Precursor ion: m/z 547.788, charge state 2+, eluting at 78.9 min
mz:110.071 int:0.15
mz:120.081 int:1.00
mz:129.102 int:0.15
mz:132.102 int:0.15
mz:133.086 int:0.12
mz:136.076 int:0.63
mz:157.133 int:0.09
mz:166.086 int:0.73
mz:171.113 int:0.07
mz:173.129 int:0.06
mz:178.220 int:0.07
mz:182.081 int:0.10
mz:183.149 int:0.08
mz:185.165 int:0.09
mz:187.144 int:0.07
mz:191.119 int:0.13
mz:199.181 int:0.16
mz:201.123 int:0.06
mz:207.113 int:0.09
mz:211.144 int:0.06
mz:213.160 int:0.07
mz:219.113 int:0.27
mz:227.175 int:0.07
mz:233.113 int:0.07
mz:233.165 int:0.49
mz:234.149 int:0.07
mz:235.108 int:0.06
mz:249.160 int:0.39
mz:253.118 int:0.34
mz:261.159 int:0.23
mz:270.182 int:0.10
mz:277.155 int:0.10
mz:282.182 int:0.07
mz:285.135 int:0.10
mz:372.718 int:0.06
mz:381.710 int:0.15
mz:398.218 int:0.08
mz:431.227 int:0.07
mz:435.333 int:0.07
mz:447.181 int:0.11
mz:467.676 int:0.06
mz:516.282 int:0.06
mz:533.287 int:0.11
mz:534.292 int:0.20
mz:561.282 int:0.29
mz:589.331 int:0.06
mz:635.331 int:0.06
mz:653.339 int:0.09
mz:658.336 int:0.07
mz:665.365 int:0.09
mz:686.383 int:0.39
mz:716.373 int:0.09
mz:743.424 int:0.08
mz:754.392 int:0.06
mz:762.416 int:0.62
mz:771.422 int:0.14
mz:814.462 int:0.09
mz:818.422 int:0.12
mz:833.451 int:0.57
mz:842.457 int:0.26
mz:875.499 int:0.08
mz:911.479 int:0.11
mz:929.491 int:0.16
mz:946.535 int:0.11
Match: YLFHPIASF - 0.99
Modifications: none
Formula: C56H75N11O12
Cleavages seen: 6 of 8
Residues whose order the peaks leave open: Y1-L2, F3-H4
Fragment annotation:
mz:110.071 int:0.15 <Imm-H>
mz:120.081 int:1.00 <Imm-F>
mz:129.102 int:0.15 <unassigned>
mz:132.102 int:0.15 <unassigned>
mz:133.086 int:0.12 <unassigned>
mz:136.076 int:0.63 <Imm-Y>
mz:157.133 int:0.09 <unassigned>
mz:166.086 int:0.73 <y1>
mz:171.113 int:0.07 <unassigned>
mz:173.129 int:0.06 <unassigned>
mz:178.220 int:0.07 <unassigned>
mz:182.081 int:0.10 <unassigned>
mz:183.149 int:0.08 <int(PI-CO)>
mz:185.165 int:0.09 <unassigned>
mz:187.144 int:0.07 <unassigned>
mz:191.119 int:0.13 <unassigned>
mz:199.181 int:0.16 <unassigned>
mz:201.123 int:0.06 <unassigned>
mz:207.113 int:0.09 <unassigned>
mz:211.144 int:0.06 <int(PI)>
mz:213.160 int:0.07 <unassigned>
mz:219.113 int:0.27 <unassigned>
mz:227.175 int:0.07 <unassigned>
mz:233.113 int:0.07 <unassigned>
mz:233.165 int:0.49 <int(LF-CO)>
mz:234.149 int:0.07 <unassigned>
mz:235.108 int:0.06 <y2-H2O>
mz:249.160 int:0.39 <a2>
mz:253.118 int:0.34 <y2>
mz:261.159 int:0.23 <int(LF)>
mz:270.182 int:0.10 <unassigned>
mz:277.155 int:0.10 <b2>
mz:282.182 int:0.07 <int(PIA)>
mz:285.135 int:0.10 <int(FH)>
mz:372.718 int:0.06 <unassigned>
mz:381.710 int:0.15 <unassigned>
mz:398.218 int:0.08 <int(LFH)>
mz:431.227 int:0.07 <unassigned>
mz:435.333 int:0.07 <unassigned>
mz:447.181 int:0.11 <unassigned>
mz:467.676 int:0.06 <unassigned>
mz:516.282 int:0.06 <y5-H2O>
mz:533.287 int:0.11 <a4>
mz:534.292 int:0.20 <y5>
mz:561.282 int:0.29 <b4>
mz:589.331 int:0.06 <unassigned>
mz:635.331 int:0.06 <unassigned>
mz:653.339 int:0.09 <y6-H2O>
mz:658.336 int:0.07 <b5>
mz:665.365 int:0.09 <unassigned>
mz:686.383 int:0.39 <unassigned>
mz:716.373 int:0.09 <unassigned>
mz:743.424 int:0.08 <a6>
mz:754.392 int:0.06 <unassigned>
mz:762.416 int:0.62 <unassigned>
mz:771.422 int:0.14 <b6>
mz:814.462 int:0.09 <a7>
mz:818.422 int:0.12 <y7>
mz:833.451 int:0.57 <unassigned>
mz:842.457 int:0.26 <b7>
mz:875.499 int:0.08 <unassigned>
mz:911.479 int:0.11 <b8-H2O>
mz:929.491 int:0.16 <b8>
mz:946.535 int:0.11 <unassigned>

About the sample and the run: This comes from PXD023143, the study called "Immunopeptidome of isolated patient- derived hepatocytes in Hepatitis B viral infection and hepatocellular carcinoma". The origin of the sample is Homo sapiens. Experimental condition: extract: HLA-I bound peptides (immunoprecipitation). Protease treatment was omitted before the peptides were measured. Spectra were recorded on Orbitrap Fusion Lumos using HCD fragmentation.